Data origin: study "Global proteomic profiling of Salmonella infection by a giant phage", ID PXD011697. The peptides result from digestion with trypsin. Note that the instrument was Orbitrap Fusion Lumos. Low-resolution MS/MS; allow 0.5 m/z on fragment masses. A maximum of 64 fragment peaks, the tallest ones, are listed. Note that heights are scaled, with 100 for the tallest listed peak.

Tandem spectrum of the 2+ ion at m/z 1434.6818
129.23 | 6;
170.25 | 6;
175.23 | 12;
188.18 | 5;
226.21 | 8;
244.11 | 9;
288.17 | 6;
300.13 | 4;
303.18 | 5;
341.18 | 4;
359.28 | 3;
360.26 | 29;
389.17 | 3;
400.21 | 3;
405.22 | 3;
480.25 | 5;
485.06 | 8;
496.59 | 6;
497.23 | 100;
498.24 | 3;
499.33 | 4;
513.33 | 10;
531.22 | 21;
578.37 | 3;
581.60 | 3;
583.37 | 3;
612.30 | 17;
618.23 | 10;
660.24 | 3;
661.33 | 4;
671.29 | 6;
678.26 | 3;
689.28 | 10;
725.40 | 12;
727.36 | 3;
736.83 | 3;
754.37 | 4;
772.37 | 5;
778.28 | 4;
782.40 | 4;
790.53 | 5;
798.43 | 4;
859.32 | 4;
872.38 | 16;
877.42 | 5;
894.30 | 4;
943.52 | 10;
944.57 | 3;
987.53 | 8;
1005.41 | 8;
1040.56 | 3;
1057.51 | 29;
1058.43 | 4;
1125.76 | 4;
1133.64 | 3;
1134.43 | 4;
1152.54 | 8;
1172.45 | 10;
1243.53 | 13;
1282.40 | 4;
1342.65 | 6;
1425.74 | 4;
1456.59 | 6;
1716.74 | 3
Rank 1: TADKDSATSQFFINVADNAFLDHGQR (confidence 65%); else TADKDSATSQFFLNVADNAFLDHGQR (confidence 30%)
These differ only by I and L, which have the same mass.
Observed mass: 2867.349 Da
Fragment matches (top candidate): y4+ at 497.23; y3+ at 360.26; y9+ at 1057.51; b5+ at 531.22; y5+ at 612.30; y7+ at 872.38; y11+ at 1243.53; y1+ at 175.23; y6+ at 725.40; b7+ at 689.28; y10+ at 1172.45; b5-H2O+ at 513.33; y8+ at 943.52; b6+ at 618.23; b11+ at 1152.54; b10+ at 1005.41; b7-H2O+ at 671.29; b3+ at 288.17; y12+ at 1342.65; y13+ at 1456.59; b8-H2O+ at 772.37; y2+ at 303.18; b9+ at 877.42; y4-NH3+ at 480.25; a7+ at 661.33; p-H2O++ at 1425.74; b11-H2O+ at 1134.43; y9+ isotope at 1058.43; b9-H2O+ at 859.32; y15+ at 1716.74; y4+ isotope at 498.24; y8+ isotope at 944.57